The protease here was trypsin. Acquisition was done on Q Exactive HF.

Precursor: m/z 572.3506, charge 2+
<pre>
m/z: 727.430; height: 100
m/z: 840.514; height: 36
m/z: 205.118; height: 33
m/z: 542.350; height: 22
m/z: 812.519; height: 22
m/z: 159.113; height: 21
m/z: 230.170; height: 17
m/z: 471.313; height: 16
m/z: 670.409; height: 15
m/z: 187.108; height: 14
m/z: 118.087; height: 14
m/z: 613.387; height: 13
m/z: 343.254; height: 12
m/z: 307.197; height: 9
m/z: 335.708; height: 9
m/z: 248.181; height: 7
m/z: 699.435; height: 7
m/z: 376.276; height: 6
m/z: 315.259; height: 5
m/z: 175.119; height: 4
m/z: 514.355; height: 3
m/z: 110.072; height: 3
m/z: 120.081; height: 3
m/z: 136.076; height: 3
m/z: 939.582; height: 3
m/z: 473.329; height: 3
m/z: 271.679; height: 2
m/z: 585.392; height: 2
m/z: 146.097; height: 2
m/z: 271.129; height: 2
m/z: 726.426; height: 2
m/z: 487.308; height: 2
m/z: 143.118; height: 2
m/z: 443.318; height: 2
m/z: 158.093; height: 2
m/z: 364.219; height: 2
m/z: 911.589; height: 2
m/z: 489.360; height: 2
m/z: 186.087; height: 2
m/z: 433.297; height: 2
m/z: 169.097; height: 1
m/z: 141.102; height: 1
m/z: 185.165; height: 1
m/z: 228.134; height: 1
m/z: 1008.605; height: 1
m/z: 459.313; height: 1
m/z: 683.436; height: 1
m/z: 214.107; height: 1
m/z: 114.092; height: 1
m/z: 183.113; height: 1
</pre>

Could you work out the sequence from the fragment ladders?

Charge 2+ and m/z 572.3506 put the neutral mass of the precursor at 1142.687 Da.

b ions: N-terminus first, starting mass one proton (1.007):
b1 343.254: +342.247 = L/I with the terminal +229.16
b2 471.313: +128.059 = Q
b3 542.350: +71.037 = A
b4 613.387: +71.037 = A
b5 670.409: +57.022 = G
b6 727.430: +57.021 = G
b7 840.514: +113.084 = L/I
b8 939.582: +99.068 = V
Delta (MH+ - H2O - last b): 186.10 = a gap, perhaps S + V

That gives [TMT6plex]-LQAAGGLV[186.10 Da]; these steps do not settle the rest. I and L are not distinguished.

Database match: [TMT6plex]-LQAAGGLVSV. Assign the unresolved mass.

186.10 = SV (calculated 186.100)
The whole peptide comes to 1142.686 Da, against 1142.687 measured.

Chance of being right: 99%
Peak labels:
y1: 118.087
AGG internal: 186.087
y2-H2O: 187.108
y2: 205.118
GGL internal: 228.134
tag ion: 230.170
a1: 315.259
b1: 343.254
a2: 443.318
b2: 471.313
a3: 514.355
b3: 542.350
a4: 585.392
b4: 613.387
b5: 670.409
a6: 699.435
b6: 727.430
a7: 812.519
b7: 840.514
a8: 911.589
b8: 939.582
b9-H2O: 1008.605